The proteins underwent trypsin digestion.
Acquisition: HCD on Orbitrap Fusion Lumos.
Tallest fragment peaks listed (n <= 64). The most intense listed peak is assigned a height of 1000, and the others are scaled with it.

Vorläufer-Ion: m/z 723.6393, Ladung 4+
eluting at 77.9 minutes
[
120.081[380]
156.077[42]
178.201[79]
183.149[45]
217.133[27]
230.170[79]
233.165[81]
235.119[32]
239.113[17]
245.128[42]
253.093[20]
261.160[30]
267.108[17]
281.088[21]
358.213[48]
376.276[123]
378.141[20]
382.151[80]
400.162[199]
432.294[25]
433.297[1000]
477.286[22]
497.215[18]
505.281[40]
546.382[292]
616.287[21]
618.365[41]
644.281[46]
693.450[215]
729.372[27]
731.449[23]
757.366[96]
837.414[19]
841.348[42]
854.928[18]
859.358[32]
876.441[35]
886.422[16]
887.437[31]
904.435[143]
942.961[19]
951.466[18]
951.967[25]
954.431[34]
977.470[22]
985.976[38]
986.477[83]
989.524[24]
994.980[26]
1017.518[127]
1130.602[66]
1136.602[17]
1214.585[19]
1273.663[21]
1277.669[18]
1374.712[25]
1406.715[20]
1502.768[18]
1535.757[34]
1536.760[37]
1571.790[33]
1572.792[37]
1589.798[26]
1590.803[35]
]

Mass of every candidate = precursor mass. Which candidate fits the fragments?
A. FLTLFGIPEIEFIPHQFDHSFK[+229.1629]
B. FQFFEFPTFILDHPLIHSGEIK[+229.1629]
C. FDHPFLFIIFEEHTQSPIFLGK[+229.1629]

FDHPFLFIIFEEHTQSPIFLGK[+229.1629], option C. Per candidate, the matched b and y ions number 2 for A, 1 for B and 17 for C.

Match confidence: 99%
Fragment matches: y1 (376.276), y2 (433.297), y3 (546.382), y4 (693.450), b3 (400.162), b4 (497.215), b5 (644.281), b6 (757.366), b7 (904.435), b8 (1017.518), b9 (1130.602), b10 (1277.669), b11 (1406.715), b12 (1535.757), b14(2+) (887.437), b15(2+) (951.466), b16(2+) (994.980), b3-H2O (382.151), b7-H2O (886.422), b15-NH3(2+) (942.961), b16-H2O(2+) (985.976), b16-NH3(2+) (986.477), a5 (616.287), a6 (729.372), a7 (876.441), a8 (989.524), int(PF-CO) (217.133), int(FL-CO) (233.165), int(HP) (235.119), int(HT) (239.113), int(PF) (245.128), int(DH) (253.093), int(FL) (261.160), int(EH) (267.108), int(PFL) (358.213), int(PFLF) (505.281), int(PFLFI) (618.365), int(PFLFII) (731.449), imm(F) (120.081), cleaved tag (230.170), b15(2+)+i (951.967), b12+i (1536.760)